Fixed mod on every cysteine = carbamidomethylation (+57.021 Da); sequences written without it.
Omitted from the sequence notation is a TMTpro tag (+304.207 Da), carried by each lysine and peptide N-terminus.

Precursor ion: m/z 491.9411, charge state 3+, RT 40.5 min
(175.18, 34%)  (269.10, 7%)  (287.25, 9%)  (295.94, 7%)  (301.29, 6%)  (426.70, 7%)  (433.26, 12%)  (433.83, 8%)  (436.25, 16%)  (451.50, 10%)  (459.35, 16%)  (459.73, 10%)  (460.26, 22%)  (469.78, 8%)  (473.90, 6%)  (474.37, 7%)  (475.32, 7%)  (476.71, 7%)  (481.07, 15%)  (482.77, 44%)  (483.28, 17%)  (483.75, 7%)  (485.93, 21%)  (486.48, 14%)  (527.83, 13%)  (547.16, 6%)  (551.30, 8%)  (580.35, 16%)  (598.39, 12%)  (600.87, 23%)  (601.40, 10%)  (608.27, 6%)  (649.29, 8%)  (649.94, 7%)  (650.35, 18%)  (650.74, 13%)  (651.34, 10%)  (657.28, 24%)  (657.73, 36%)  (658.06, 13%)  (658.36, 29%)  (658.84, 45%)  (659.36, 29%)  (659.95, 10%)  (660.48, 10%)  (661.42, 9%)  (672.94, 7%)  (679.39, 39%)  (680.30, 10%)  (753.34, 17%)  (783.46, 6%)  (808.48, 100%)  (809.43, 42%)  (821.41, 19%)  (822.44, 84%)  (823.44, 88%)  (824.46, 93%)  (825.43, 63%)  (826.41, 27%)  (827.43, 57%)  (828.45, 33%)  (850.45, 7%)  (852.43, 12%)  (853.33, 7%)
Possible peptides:
  DRDGQPQVVR (90%)
Elemental formula: C55[13C]7H105N19[15N]2O20 | Monoisotopic mass: 1472.8020 Da | Precursor mass error: -0.4 ppm | Explained intensity: 9% | Backbone bonds with an ion: 6 of 9 | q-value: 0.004 | Observed mass: 1472.801 Da | Residues whose order the peaks leave open: R2-D3, G4-Q5, P6-Q7
Peak annotations:
y_1	175.18
b_8++	600.87
b_9++	650.35
y_4-H2O	483.28
y_9++	527.83
y_5	598.39
b_7++	551.30
y_7	783.46

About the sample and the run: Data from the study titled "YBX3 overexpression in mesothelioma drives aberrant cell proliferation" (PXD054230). organism=Homo sapiens. Conditions of this sample: material: cultured cells; extract: OOPS interface (RNA-bound proteins); mixed conditions: mesothelioma patient-derived cell lines 7T, 8T, 13T and healthy primary control cells. Protease used: trypsin. Setup: Orbitrap Fusion Lumos, CID. Low-resolution MS/MS; allow 0.5 m/z on fragment masses.